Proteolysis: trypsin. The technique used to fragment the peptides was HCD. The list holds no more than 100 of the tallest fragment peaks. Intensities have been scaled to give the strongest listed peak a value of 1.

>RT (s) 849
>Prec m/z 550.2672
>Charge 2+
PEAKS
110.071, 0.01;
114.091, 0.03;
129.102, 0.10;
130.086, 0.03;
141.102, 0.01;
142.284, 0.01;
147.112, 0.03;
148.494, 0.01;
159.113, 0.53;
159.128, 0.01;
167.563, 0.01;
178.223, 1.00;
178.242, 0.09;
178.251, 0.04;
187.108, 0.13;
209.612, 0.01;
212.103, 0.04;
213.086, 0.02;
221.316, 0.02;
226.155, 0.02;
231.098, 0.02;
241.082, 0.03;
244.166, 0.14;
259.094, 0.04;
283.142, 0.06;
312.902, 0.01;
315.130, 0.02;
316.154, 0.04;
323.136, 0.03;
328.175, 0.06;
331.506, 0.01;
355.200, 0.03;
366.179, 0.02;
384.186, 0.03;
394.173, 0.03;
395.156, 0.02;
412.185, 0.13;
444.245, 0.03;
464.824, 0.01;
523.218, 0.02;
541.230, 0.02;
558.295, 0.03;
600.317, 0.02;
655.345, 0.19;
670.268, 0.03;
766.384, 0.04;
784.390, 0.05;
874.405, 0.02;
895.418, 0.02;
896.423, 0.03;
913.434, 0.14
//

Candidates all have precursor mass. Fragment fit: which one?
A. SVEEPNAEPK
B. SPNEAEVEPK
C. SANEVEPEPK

The peptide is SVEEPNAEPK (A).

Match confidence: 0.99
Peaks accounted for: 129.102 (y(1)-H2O), 130.086 (y(1)-NH3), 147.112 (y(1)), 159.113 (a(2)), 187.108 (b(2)), 212.103 (int PN), 226.155 (y(2)-H2O), 231.098 (int EE-CO), 241.082 (int EE-H2O), 244.166 (y(2)), 259.094 (int EE), 283.142 (int PNA), 315.130 (int NAE), 316.154 (b(3)), 328.175 (y(6)²⁺), 355.200 (y(3)-H2O), 384.186 (y(7)-NH3²⁺), 412.185 (int EPNA), 444.245 (y(4)), 558.295 (y(5)), 655.345 (y(6)), 766.384 (y(7)-H2O), 784.390 (y(7)), 895.418 (y(8)-H2O), 913.434 (y(8))